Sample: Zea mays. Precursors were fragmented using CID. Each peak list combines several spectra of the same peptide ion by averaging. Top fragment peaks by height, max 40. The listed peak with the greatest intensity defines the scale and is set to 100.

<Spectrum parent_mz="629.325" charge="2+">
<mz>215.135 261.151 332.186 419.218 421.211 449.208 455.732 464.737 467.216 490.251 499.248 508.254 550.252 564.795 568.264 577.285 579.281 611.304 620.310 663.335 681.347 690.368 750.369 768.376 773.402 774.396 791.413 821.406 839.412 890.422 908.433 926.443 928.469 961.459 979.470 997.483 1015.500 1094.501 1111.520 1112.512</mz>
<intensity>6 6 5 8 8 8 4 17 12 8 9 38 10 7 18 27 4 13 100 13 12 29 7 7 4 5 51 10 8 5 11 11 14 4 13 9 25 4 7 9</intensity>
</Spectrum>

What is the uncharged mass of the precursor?
The expression (m/z − 1.00728) × 2 evaluates to 1256.635 Da.

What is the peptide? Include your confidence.
EISHTISASANK
Reliability: 0.99

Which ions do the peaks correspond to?
261.151 = y2; 332.186 = y3; 419.218 = y4; 490.251 = y5; 577.285 = y6; 690.368 = y7; 791.413 = y8; 928.469 = y9; 464.737 = y9²⁺; 1015.500 = y10; 508.254 = y10²⁺; 564.795 = y11²⁺; 467.216 = b4; 568.264 = b5; 681.347 = b6; 768.376 = b7; 839.412 = b8; 926.443 = b9; 997.483 = b10; 499.248 = b10²⁺; 1111.520 = b11; 773.402 = y8-H2O; 455.732 = y9-H2O²⁺; 449.208 = b4-H2O; 550.252 = b5-H2O; 663.335 = b6-H2O; 750.369 = b7-H2O; 821.406 = b8-H2O; 908.433 = b9-H2O; 979.470 = b10-H2O; 1094.501 = b11-NH3; 215.135 = a2; 620.310 = prec-H2O²⁺